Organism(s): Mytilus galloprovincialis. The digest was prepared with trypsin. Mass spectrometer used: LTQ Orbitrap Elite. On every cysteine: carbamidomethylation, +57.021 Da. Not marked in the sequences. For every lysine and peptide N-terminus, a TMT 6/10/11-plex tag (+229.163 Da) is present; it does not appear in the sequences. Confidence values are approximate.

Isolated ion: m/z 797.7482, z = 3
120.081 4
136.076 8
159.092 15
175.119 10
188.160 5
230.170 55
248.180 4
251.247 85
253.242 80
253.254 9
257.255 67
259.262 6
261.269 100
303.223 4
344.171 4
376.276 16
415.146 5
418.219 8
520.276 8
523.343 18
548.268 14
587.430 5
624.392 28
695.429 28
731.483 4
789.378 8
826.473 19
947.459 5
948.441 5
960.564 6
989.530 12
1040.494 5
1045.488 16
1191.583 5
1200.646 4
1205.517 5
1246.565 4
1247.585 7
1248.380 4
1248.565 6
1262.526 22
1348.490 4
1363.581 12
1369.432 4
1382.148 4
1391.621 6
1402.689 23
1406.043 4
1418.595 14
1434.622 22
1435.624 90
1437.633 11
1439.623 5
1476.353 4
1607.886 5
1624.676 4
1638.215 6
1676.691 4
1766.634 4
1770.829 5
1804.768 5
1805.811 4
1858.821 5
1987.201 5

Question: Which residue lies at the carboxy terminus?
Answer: Lysine, written K.

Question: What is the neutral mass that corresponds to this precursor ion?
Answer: That works out to 2390.223 Da: (m/z − 1.00728) × 3.

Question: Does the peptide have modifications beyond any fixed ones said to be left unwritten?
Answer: No, there is none to report.

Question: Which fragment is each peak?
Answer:
y1: 376.276
y2: 523.343
y3: 624.392
y4: 695.429
y5: 826.473
y6: 989.530
y8: 1191.583
b1: 587.430
b3: 731.483
b7: 1200.646
b9: 1402.689
imm F: 120.081
imm Y: 136.076
whole tag: 230.170

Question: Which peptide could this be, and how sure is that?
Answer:
  KSGPCPDSDYMATFK (firm, 99%)
Likely also present: TGCPSGWAEGWR (2+, m/z 796.88): y1 175.119, y3 418.219, b3 548.268, b6 789.378, y9 1045.488, y10 1205.517